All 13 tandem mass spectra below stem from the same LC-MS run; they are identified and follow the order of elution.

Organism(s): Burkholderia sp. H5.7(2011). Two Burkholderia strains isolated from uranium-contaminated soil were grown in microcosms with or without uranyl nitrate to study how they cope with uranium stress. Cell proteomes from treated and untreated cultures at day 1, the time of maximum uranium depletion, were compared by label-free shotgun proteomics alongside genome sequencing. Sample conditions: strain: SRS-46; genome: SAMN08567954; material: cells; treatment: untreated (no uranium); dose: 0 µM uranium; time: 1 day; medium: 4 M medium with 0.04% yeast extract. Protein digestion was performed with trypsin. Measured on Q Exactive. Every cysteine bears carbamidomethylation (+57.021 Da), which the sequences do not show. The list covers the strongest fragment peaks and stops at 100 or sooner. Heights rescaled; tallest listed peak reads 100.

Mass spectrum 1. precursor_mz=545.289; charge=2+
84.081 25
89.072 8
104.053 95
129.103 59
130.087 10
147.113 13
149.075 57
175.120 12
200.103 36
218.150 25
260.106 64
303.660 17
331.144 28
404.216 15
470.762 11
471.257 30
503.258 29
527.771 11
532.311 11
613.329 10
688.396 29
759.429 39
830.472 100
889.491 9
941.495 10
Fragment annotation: 175.120 y1 +R, 688.396 y6, 759.429 y7 +A, 830.472 y8 +A, 260.106 b2 +QM, 331.144 b3 +A, 104.053 imm M
Candidate: QMAALEALSR
Estimated confidence: fairly high
Elemental formula: C45H80N14O15S
Calculated monoisotopic mass: 1088.5648 Da

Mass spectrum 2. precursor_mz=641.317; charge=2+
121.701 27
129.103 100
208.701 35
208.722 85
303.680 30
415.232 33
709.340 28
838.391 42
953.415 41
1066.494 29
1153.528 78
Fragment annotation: 709.340 y7, 838.391 y8 +E, 953.415 y9 +D, 1066.494 y10 +L, 1153.528 y11 +S
Candidate: KSLDETSTSASR
Estimated confidence: fairly high
Elemental formula: C50H88N16O23
Calculated monoisotopic mass: 1280.6208 Da

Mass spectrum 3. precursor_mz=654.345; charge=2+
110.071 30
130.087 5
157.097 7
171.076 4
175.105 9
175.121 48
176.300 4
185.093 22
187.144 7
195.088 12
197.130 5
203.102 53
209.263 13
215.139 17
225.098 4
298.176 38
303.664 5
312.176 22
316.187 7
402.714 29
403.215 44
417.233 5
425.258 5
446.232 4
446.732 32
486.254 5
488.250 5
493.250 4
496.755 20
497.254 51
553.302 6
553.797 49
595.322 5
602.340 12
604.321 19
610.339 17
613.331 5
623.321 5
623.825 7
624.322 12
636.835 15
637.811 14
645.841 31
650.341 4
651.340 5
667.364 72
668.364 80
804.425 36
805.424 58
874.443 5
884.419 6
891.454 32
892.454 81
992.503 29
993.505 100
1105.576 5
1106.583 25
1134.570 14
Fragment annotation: 175.121 y1 +R, 312.176 y2 +H, 425.258 y3 +I, 610.339 y5 +GQ, 667.364 y6 +G, 804.425 y7 +H, 402.714 y7(2+), 891.454 y8 +S, 446.232 y8(2+), 992.503 y9 +T, 496.755 y9(2+), 1105.576 y10 +I, 553.302 y10(2+), 203.102 b2 +TT, 316.187 b3 +I, 417.233 b4 +T, 650.341 y6-NH3, 874.443 y8-NH3, 488.250 y9-NH3(2+), 185.093 b2-H2O, 298.176 b3-H2O, 486.254 b5-H2O, 623.321 b6-H2O, 175.105 a2, 645.841 p-NH3(2+), 187.144 internal-TI-CO, 195.088 internal-HG, 197.130 internal-TI-H2O, 215.139 internal-TI, 225.098 internal-SH, 110.071 imm H
Candidate: TTITSHGGQIHR
Estimated confidence: high
Elemental formula: C54H90N20O18
Calculated monoisotopic mass: 1306.6742 Da

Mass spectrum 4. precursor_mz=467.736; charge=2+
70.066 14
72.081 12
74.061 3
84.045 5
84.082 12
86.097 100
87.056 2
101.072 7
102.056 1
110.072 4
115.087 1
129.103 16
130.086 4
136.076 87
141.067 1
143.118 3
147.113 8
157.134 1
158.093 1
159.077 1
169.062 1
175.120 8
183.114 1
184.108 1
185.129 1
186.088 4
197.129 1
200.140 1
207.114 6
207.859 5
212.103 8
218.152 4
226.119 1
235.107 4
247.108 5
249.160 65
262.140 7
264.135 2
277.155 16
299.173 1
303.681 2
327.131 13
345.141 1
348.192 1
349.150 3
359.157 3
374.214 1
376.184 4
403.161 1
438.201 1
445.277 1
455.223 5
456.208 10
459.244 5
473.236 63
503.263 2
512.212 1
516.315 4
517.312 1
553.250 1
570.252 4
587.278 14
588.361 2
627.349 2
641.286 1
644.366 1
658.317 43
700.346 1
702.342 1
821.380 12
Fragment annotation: 147.113 y1 +K, 262.140 y2 +D, 376.184 y3 +N, 473.236 y4 +P, 587.278 y5 +N, 658.317 y6 +A, 821.380 y7 +Y, 277.155 b2 +LY, 348.192 b3 +A, 129.103 y1-H2O, 130.086 y1-NH3, 359.157 y3-NH3, 455.223 y4-H2O, 456.208 y4-NH3, 570.252 y5-NH3, 641.286 y6-NH3, 249.160 a2, 158.093 internal-AN-CO, 184.108 internal-NP-CO, 186.088 internal-AN, 207.114 internal-YA-CO, 212.103 internal-NP, 235.107 internal-YA, 327.131 internal-PND, 349.150 internal-YAN, 70.066 imm P, 84.082 imm K-NH3, 86.097 imm L/I, 87.056 imm N, 136.076 imm Y
Candidate: LYANPNDK
Estimated confidence: high
Elemental formula: C41H63N11O14
Calculated monoisotopic mass: 933.4556 Da

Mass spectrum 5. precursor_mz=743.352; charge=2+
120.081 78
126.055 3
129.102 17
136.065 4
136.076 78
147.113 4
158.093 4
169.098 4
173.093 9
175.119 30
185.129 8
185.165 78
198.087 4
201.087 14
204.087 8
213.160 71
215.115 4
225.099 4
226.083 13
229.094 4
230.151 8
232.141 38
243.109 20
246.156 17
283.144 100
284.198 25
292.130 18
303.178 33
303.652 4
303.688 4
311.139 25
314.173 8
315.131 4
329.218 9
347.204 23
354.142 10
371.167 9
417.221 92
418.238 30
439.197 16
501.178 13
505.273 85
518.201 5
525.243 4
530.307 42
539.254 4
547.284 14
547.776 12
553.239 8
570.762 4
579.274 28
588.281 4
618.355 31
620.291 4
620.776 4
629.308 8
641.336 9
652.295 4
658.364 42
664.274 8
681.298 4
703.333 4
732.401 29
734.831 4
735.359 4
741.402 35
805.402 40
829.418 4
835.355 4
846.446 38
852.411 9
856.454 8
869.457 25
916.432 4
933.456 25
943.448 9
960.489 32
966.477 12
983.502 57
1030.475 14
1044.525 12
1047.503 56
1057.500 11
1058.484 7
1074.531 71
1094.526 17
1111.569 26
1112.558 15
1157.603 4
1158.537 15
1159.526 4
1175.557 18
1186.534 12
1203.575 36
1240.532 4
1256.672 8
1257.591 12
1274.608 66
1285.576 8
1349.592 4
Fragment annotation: 175.119 y1 +R, 232.141 y2 +G, 303.178 y3 +A, 417.221 y4 +N, 530.307 y5 +I, 658.364 y6 +Q, 805.402 y7 +M[+15.9949], 933.456 y8 +Q, 1047.503 y9 +N, 1175.557 y10 +Q, 588.281 y10(2+), 311.139 b2 +FY, 439.197 b3 +Q, 553.239 b4 +N, 681.298 b5 +Q, 158.093 y1-NH3, 215.115 y2-NH3, 641.336 y6-NH3, 741.402 y7-CH4SO, 869.457 y8-CH4SO, 916.432 y8-NH3, 983.502 y9-CH4SO, 1030.475 y9-NH3, 1158.537 y10-NH3, 664.274 b5-NH3, 283.144 a2, 525.243 a4, 734.831 p-NH3(2+), 243.109 internal-NAG, 371.167 internal-QNQ, 518.201 internal-QNQM[+15.9949], 120.081 imm F, 136.076 imm Y
Candidate: FYQNQM[+15.9949]QINAGR
Estimated confidence: high
Elemental formula: C63H96N20O20S
Calculated monoisotopic mass: 1484.6830 Da
Likely co-fragmented peptide: VLAENNNNISATAR/2 at m/z 743.88, with 213.160 b2, 246.156 y2, 284.198 b3, 347.204 y3, 418.238 y4, 505.273 y5, 618.355 y6, 732.401 y7, 846.446 y8, 960.489 y9, 1074.531 y10, 1203.575 y11, 1274.608 y12

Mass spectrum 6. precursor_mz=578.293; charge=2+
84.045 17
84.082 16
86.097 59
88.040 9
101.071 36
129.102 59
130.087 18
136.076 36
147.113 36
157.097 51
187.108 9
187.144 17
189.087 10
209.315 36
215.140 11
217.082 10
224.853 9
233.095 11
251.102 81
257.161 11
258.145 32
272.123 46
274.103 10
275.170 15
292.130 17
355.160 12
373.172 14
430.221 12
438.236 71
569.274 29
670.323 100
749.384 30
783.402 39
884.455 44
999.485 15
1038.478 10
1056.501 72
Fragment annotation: 147.113 y1 +K, 275.170 y2 +Q, 438.236 y3 +Y, 569.274 y4 +M, 670.323 y5 +T, 783.402 y6 +I, 884.455 y7 +T, 999.485 y8 +D, 1056.501 y9 +G, 157.097 b2 +VG, 272.123 b3 +D, 373.172 b4 +T, 130.087 y1-NH3, 257.161 y2-H2O, 258.145 y2-NH3, 355.160 b4-H2O, 129.102 a2, 187.144 internal-TI-CO, 189.087 internal-DT-CO, 215.140 internal-TI, 217.082 internal-DT, 233.095 internal-TM, 274.103 internal-GDT, 292.130 internal-YQ, 84.045 imm Q-NH3, 84.082 imm K-NH3, 86.097 imm L/I, 88.040 imm D, 101.071 imm Q, 136.076 imm Y
Candidate: VGDTITMYQK
Estimated confidence: high
Elemental formula: C50H82N12O17S
Calculated monoisotopic mass: 1154.5642 Da

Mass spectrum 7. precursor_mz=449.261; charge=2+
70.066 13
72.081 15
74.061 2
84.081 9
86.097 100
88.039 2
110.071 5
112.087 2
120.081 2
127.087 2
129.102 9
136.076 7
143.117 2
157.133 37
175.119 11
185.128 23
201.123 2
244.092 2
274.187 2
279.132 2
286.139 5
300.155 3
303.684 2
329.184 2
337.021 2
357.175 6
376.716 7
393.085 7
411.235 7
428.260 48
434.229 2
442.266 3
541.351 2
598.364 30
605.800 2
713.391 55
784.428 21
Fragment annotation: 175.119 y1 +R, 274.187 y2 +V, 428.260 y4 +PG, 598.364 y6 +GL, 713.391 y7 +D, 784.428 y8 +A, 185.128 b2 +LA, 300.155 b3 +D, 357.175 b4 +G, 411.235 y4-NH3, 157.133 a2, 329.184 a4, 244.092 internal-ADG, 286.139 internal-DGL, 70.066 imm P, 72.081 imm V, 86.097 imm L/I, 88.039 imm D, 112.087 imm R-NH3
Candidate: LADGLPGVR
Estimated confidence: high
Elemental formula: C39H68N12O12
Calculated monoisotopic mass: 896.5080 Da

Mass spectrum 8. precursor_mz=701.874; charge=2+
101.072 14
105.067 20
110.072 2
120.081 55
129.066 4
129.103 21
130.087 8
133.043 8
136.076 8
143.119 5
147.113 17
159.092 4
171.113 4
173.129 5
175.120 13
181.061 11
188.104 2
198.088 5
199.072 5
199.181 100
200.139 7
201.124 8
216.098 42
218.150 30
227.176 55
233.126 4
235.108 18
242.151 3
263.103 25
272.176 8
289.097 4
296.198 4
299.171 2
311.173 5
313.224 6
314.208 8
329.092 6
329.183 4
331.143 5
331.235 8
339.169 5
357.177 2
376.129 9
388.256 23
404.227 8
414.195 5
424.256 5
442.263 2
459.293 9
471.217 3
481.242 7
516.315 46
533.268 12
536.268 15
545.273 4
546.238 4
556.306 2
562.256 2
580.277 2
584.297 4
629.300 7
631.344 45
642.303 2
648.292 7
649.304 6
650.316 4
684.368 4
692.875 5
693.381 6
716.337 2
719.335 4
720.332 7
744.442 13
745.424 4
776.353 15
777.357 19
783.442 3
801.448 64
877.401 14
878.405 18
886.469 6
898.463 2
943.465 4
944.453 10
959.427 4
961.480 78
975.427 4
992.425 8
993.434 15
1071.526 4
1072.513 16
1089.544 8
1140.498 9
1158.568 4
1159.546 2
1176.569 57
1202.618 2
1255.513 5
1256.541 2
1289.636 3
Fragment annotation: 147.113 y1 +K, 218.150 y2 +A, 331.235 y3 +I, 388.256 y4 +G, 459.293 y5 +A, 516.315 y6 +G, 631.344 y7 +D, 801.448 y9 +GL, 961.480 y10 +C, 481.242 y10(2+), 1089.544 y11 +Q, 545.273 y11(2+), 1176.569 y12 +S, 227.176 b2 +LL, 314.208 b3 +S, 442.263 b4 +Q, 944.453 b9, 1072.513 b11 +AG, 129.103 y1-H2O, 130.087 y1-NH3, 200.139 y2-H2O, 201.124 y2-NH3, 313.224 y3-H2O, 783.442 y9-H2O, 943.465 y10-H2O, 1071.526 y11-H2O, 536.268 y11-H2O(2+), 1158.568 y12-H2O, 1159.546 y12-NH3, 580.277 y12-NH3(2+), 296.198 b3-H2O, 424.256 b4-H2O, 199.181 a2, 692.875 p-H2O(2+), 129.066 internal-GA, 143.119 internal-GL-CO, 171.113 internal-GL, 188.104 internal-SQ-CO, 198.088 internal-SQ-H2O, 216.098 internal-SQ, 242.151 internal-AGI, 289.097 internal-QC, 299.171 internal-GAGI, 311.173 internal-LSQ-H2O, 329.183 internal-LSQ, 331.143 internal-CGL, 357.177 internal-LDGA, 376.129 internal-SQC, 101.072 imm Q, 133.043 imm C(cam), 693.381 p-H2O(2+) iso1
Candidate: LLSQCGLDGAGIAK
Estimated confidence: high
Elemental formula: C59H103N17O20S
Calculated monoisotopic mass: 1401.7286 Da

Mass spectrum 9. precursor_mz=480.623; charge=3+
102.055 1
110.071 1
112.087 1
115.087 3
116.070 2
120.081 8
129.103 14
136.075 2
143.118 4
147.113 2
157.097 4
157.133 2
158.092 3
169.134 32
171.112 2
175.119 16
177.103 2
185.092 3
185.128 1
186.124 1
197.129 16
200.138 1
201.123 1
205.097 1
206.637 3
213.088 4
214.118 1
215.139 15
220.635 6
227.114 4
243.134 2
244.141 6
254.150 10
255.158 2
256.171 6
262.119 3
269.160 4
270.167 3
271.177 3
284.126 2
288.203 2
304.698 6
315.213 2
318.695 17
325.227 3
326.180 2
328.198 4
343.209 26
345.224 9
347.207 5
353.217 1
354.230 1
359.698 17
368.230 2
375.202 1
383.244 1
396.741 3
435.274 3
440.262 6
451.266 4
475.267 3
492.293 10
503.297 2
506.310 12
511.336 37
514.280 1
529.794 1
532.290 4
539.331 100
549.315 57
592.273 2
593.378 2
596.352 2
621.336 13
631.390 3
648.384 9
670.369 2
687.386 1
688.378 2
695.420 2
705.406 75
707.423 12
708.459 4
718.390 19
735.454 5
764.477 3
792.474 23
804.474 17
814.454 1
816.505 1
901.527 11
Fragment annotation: 175.119 y1 +R, 288.203 y2 +I, 345.224 y3 +G, 492.293 y4 +F, 549.315 y5 +G, 648.384 y6 +V, 705.406 y7 +G, 804.474 y8 +V, 901.527 y9 +P, 451.266 y9(2+), 244.141 b2 +SR, 343.209 b3 +V, 440.262 b4 +P, 220.635 b4(2+), 539.331 b5 +V, 270.167 b5(2+), 318.695 b6(2+) +P, 735.454 b7 +V, 368.230 b7(2+), 792.474 b8 +G, 396.741 b8(2+), 158.092 y1-NH3, 271.177 y2-NH3, 328.198 y3-NH3, 475.267 y4-NH3, 532.290 y5-NH3, 688.378 y7-NH3, 227.114 b2-NH3, 326.180 b3-NH3, 315.213 a3, 511.336 a5, 764.477 a8, 129.103 internal-VG-CO, 143.118 internal-GI-CO, 157.097 internal-VG, 169.134 internal-VP-CO, 171.112 internal-GI, 177.103 internal-GF-CO, 197.129 internal-VP, 205.097 internal-GF, 214.118 internal-GVG, 254.150 internal-PVG, 262.119 internal-GFG, 353.217 internal-VPVG, 375.202 internal-GFGI, 112.087 imm R-NH3, 120.081 imm F
Candidate: SRVPVPVGVGFGIR
Estimated confidence: high
Elemental formula: C66H110N20O16
Calculated monoisotopic mass: 1438.8409 Da

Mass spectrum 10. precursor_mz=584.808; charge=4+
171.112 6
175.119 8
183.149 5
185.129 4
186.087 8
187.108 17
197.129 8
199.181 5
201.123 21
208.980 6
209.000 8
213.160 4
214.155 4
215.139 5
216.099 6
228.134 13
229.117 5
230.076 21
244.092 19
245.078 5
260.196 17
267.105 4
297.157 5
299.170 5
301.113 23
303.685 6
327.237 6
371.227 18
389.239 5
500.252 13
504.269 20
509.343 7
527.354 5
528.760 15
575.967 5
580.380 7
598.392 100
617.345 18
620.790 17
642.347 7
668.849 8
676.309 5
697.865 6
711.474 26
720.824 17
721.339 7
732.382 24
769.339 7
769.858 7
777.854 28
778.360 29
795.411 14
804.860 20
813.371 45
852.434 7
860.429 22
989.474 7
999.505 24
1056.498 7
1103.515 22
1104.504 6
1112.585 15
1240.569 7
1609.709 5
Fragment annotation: 260.196 y2 +LK, 389.239 y3 +E, 504.269 y4 +D, 617.345 y5 +I, 732.382 y6 +D, 860.429 y8 +GA, 989.474 y9 +E, 1103.515 y10 +N, 1240.569 y11 +H, 620.790 y11(2+), 720.824 y13(2+) +AE, 777.854 y14(2+) +N, 813.371 y15(2+) +A, 327.237 b3 +KVV, 527.354 b5 +LS, 598.392 b6 +A, 711.474 b7 +I, 371.227 y3-H2O, 676.309 y12-H2O(2+), 769.339 y14-NH3(2+), 804.860 y15-NH3(2+), 509.343 b5-H2O, 580.380 b6-H2O, 185.129 internal-AI, 186.087 internal-AN, 201.123 internal-LS, 213.160 internal-VL, 216.099 internal-NE-CO, 229.117 internal-DI, 244.092 internal-NE, 245.078 internal-DE, 267.105 internal-EH, 299.170 internal-IAN, 301.113 internal-NEG, 778.360 y14(2+) iso1
Candidate: KVVLSAIANAEHNEGADIDELK
Estimated confidence: high
Elemental formula: C100H166N28O36
Calculated monoisotopic mass: 2335.2020 Da

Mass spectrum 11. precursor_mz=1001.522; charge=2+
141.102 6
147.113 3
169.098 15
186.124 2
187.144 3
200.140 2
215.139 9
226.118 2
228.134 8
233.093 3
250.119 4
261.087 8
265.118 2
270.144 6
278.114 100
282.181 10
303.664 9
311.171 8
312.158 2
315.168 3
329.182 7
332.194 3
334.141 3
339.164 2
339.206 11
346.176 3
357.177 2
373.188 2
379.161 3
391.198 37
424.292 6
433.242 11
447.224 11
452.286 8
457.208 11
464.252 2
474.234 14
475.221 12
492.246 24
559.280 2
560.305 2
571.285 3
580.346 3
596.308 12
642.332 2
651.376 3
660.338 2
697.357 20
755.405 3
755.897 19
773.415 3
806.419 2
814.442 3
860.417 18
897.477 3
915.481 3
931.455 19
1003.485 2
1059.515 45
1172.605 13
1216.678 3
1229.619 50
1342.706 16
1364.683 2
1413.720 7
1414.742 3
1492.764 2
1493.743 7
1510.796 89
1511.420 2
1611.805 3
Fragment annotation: 147.113 y1 +K, 332.194 y3 +NA, 433.242 y4 +T, 596.308 y5 +Y, 697.357 y6 +T, 860.417 y7 +Y, 931.455 y8 +A, 1059.515 y10 +GA, 1172.605 y11 +L, 1229.619 y12 +G, 1342.706 y13 +L, 1510.796 y15 +PA, 755.897 y15(2+), 806.419 y16(2+) +T, 278.114 b2 +YN, 391.198 b3 +L, 492.246 b4 +T, 660.338 b6 +PA, 773.415 b7 +L, 200.140 y2-H2O, 315.168 y3-NH3, 261.087 b2-NH3, 373.188 b3-H2O, 474.234 b4-H2O, 475.221 b4-NH3, 571.285 b5-H2O, 642.332 b6-H2O, 755.405 b7-H2O, 250.119 a2, 464.252 a4, 141.102 internal-PA-CO, 169.098 internal-PA, 187.144 internal-LT-CO, 215.139 internal-LT, 228.134 internal-NL, 265.118 internal-YT, 270.144 internal-TPA, 282.181 internal-PAL, 311.171 internal-NLT-H2O, 329.182 internal-NLT, 339.206 internal-PALG, 379.161 internal-YTN, 452.286 internal-PALGL
Candidate: YNLTPALGLGAAYTYTNAK
Estimated confidence: high
Elemental formula: C92H140N22O28
Calculated monoisotopic mass: 2001.0207 Da

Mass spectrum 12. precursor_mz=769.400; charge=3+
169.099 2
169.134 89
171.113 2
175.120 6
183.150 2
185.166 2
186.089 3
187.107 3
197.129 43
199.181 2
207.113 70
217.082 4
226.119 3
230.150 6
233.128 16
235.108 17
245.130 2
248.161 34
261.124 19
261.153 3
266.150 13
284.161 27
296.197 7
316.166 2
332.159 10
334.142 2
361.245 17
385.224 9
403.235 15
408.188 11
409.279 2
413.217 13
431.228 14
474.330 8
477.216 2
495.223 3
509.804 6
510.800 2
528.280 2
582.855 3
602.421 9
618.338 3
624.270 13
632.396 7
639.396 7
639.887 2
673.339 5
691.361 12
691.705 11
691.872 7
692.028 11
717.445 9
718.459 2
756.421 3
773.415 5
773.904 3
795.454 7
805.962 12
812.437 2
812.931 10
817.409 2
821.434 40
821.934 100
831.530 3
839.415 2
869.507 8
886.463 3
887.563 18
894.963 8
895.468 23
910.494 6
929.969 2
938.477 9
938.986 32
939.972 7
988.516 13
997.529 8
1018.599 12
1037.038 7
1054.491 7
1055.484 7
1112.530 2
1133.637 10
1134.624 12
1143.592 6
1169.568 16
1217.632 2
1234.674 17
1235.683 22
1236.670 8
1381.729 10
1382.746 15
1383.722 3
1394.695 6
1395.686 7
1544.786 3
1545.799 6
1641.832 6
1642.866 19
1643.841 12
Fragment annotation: 248.161 y2 +TK, 361.245 y3 +I, 474.330 y4 +L, 602.421 y5 +K, 717.445 y6 +D, 887.563 y8 +GL, 1018.599 y9 +M, 509.804 y9(2+), 1133.637 y10 +D, 1234.674 y11 +T, 1381.729 y12 +F, 691.361 y12(2+), 1544.786 y13 +Y, 1641.832 y14 +P, 821.434 y14(2+), 894.963 y15(2+) +F, 938.477 y16(2+) +S, 235.108 b2 +AY, 332.159 b3 +P, 431.228 b4 +V, 230.150 y2-H2O, 1217.632 y11-NH3, 812.437 y14-H2O(2+), 812.931 y14-NH3(2+), 886.463 y15-NH3(2+), 929.969 y16-NH3(2+), 413.217 b4-H2O, 1054.491 b9-H2O, 207.113 a2, 403.235 a4, 266.150 internal-PVS-H2O, 284.161 internal-PVS, 495.223 internal-SFPY, 528.280 internal-PVSFP, 624.270 internal-PYFTD, 1235.683 y11 iso1, 1545.799 y13 iso1
Candidate: AYPVSFPYFTDMGLDKLITK
Estimated confidence: high
Elemental formula: C110H164N22O30S
Calculated monoisotopic mass: 2305.1704 Da

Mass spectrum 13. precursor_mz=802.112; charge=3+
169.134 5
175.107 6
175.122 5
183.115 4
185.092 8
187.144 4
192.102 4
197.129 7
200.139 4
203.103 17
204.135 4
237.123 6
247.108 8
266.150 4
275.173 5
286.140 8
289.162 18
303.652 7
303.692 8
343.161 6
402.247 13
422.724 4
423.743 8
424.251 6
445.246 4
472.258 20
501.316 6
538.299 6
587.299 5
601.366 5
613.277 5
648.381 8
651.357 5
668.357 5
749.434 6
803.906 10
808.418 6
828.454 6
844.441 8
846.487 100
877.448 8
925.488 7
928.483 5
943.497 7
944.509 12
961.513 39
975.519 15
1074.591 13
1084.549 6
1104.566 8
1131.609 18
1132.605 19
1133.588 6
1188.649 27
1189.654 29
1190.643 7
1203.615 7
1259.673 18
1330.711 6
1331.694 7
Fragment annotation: 175.122 y1 +R, 289.162 y3 +GG, 402.247 y4 +I, 501.316 y5 +V, 648.381 y6 +F, 749.434 y7 +T, 846.487 y8 +P, 423.743 y8(2+), 1131.609 y11 +GLD, 1188.649 y12 +G, 1259.673 y13 +A, 203.103 b2 +TT, 961.513 b10, 1074.591 b11 +L, 1330.711 b15, 472.258 y9-H2O(2+), 185.092 b2-H2O, 286.140 b3-H2O, 587.299 b6-H2O, 844.441 b9-H2O, 943.497 b10-H2O, 175.107 a2, 343.161 internal-GGLD, 445.246 internal-PTFV, 1132.605 y11 iso1, 1189.654 y12 iso1
Candidate: TTTTSLVASVLAAGGLDPTFVIGGR
Estimated confidence: high
Elemental formula: C106H178N28O35
Calculated monoisotopic mass: 2403.3009 Da